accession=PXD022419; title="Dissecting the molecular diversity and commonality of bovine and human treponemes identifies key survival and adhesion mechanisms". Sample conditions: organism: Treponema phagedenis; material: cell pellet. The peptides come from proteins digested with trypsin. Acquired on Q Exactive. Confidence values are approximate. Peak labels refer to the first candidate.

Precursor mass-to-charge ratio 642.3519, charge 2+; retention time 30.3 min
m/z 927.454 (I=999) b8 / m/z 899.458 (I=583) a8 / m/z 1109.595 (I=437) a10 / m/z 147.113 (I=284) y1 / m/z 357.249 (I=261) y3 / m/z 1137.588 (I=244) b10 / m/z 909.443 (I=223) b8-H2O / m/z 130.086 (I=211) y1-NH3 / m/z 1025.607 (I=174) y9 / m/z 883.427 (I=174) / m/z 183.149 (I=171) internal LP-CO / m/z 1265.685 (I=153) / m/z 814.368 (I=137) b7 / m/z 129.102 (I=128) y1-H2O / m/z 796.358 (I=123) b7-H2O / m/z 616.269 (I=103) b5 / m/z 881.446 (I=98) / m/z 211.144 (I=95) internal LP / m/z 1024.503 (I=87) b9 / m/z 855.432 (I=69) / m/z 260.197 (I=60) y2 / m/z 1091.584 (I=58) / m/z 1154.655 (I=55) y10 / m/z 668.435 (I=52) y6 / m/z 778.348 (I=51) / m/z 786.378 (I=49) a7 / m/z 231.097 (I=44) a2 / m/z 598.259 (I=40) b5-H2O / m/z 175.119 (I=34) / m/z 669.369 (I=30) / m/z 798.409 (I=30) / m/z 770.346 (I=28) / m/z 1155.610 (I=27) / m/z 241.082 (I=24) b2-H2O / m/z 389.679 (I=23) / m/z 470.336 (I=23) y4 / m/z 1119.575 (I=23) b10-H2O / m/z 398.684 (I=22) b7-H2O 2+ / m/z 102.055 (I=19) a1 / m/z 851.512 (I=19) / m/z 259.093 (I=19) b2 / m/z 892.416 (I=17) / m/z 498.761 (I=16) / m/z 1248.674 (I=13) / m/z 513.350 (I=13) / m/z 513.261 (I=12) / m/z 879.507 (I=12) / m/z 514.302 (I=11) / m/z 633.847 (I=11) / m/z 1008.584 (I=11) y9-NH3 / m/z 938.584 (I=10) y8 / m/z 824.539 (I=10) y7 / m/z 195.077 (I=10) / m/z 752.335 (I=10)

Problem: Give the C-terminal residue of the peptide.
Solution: Lysine (K).

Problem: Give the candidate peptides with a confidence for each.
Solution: EESNRPTLPIK
Certainty: confident